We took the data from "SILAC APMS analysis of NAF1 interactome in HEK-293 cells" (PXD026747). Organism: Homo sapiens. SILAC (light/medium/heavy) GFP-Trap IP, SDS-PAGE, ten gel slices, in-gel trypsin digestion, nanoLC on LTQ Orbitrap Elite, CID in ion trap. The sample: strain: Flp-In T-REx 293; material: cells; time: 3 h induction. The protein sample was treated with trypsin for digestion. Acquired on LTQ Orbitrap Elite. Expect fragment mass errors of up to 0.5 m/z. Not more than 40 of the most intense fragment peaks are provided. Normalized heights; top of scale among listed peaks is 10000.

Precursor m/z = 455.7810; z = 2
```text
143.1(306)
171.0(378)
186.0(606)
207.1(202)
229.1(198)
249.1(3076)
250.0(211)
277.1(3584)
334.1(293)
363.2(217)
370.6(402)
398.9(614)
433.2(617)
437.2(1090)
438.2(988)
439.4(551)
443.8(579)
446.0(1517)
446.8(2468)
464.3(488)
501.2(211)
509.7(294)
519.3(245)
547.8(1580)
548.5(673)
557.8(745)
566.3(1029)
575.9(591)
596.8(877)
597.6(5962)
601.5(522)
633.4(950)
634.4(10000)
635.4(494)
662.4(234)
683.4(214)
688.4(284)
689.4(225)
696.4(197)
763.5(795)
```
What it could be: {"FEGLTVLK(+4)": 0.98}
Modified residues: a SILAC label on K8; Elemental formula: C43H67[2H]4N9O12; Mass error: +0.1 ppm; Share of listed intensity explained: 48%; Bond coverage: 5 of 7; Protein: Prolyl 3-hydroxylase 3 (P3H3, Q8IVL6); Location: 510-517; Organism: Homo sapiens; Order not fixed by the main ion series: V6-K8
Annotated peaks:
```text
143.1(306) "unassigned"
171.0(378) "unassigned"
186.0(606) "unassigned"
207.1(202) "unassigned"
229.1(198) "unassigned"
249.1(3076) "a2+"
250.0(211) "unassigned"
277.1(3584) "b2+"
334.1(293) "b3+"
363.2(217) "y3+"
370.6(402) "unassigned"
398.9(614) "unassigned"
433.2(617) "unassigned"
437.2(1090) "unassigned"
438.2(988) "unassigned"
439.4(551) "unassigned"
443.8(579) "unassigned"
446.0(1517) "unassigned"
446.8(2468) "parent-H2O++"
464.3(488) "y4+"
501.2(211) "unassigned"
509.7(294) "unassigned"
519.3(245) "unassigned"
547.8(1580) "unassigned"
548.5(673) "unassigned"
557.8(745) "unassigned"
566.3(1029) "unassigned"
575.9(591) "unassigned"
596.8(877) "unassigned"
597.6(5962) "unassigned"
601.5(522) "unassigned"
633.4(950) "unassigned"
634.4(10000) "y6+"
635.4(494) "y6+ 13C"
662.4(234) "unassigned"
683.4(214) "unassigned"
688.4(284) "unassigned"
689.4(225) "unassigned"
696.4(197) "unassigned"
763.5(795) "y7+"
```